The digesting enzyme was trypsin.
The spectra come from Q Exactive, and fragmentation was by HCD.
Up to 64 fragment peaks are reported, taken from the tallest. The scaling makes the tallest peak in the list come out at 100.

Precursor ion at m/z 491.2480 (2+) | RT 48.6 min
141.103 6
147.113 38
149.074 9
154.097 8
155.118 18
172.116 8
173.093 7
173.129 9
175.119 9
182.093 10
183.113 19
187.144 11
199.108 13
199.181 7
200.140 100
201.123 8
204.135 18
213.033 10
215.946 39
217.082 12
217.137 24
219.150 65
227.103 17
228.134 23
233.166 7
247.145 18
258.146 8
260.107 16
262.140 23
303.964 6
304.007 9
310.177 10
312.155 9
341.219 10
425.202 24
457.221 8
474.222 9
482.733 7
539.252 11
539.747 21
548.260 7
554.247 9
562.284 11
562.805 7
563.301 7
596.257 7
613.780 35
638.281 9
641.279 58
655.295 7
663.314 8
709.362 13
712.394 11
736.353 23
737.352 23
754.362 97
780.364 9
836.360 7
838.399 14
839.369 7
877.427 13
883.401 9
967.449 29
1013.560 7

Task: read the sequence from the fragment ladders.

With m/z 491.2480 and charge 2+, the precursor has a neutral mass of 980.481 Da.

y series from the C-terminal end, starting value H2O + H+ (19.018):
y1 147.113: +128.095 = K
y2 262.140: +115.027 = D
y3 425.202: +163.062 = Y
y4 554.247: +129.045 = E
y5 641.279: +87.032 = S
y6 754.362: +113.083 = L/I
Step from the final y ion to the whole peptide (MH+): 227.13 = a gap (could be A + R, or L/I + N, or Q + V, in either order)

Beginning at a proton (1.007), read the b ions from the N-terminus:
b2 228.134: +227.127 = a gap (could be A + R, or L/I + N, or Q + V, in either order)
b3 341.219: +113.085 = L/I

From these steps alone: [227.127 Da]LSEYDK. L = Leu or Ile.

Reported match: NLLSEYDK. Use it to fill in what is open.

227.127: NL, 227.127 by calculation
The peptide's calculated mass is 980.481 Da.

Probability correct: 99%
What each peak is:
147.113	y1
200.140	a2
228.134	b2
262.140	y2
341.219	b3
425.202	y3
482.733	prec-17^2
554.247	y4
641.279	y5
736.353	y6-18
754.362	y6